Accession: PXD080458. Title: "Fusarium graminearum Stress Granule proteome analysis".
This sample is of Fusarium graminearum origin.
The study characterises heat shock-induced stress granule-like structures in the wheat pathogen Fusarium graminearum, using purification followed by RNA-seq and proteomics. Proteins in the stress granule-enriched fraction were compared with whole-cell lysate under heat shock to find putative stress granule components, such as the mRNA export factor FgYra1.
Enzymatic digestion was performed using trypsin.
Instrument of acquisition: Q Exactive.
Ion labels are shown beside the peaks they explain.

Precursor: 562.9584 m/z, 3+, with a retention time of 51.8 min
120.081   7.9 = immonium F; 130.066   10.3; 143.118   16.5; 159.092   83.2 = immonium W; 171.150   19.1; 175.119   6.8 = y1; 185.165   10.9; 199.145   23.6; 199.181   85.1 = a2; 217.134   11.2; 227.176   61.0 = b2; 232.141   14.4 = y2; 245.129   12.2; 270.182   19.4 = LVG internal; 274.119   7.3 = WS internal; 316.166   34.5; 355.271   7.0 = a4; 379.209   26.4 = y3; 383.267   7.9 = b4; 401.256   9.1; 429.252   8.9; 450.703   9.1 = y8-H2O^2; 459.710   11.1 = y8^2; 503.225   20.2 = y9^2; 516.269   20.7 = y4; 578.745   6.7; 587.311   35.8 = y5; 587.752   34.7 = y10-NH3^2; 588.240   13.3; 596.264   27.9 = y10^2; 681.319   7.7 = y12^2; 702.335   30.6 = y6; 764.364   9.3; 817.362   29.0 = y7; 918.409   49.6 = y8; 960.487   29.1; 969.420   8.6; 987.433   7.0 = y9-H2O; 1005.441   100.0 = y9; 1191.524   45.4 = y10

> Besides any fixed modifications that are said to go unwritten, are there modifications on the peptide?
The answer is no.

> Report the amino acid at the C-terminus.
Arginine (R).

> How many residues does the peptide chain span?
The peptide is 15 residues long.

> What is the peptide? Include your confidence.
- ILVGIWSTDDAHFGR	99%

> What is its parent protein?
Probable glucan endo-1,3-beta-glucosidase eglC (MDCFG202_LOCUS488307, A0A9N8WWX6, Gibberella zeae), residues 87 to 101; the same sequence is also encoded elsewhere (other genes: 2).

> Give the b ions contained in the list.
b2 and b4.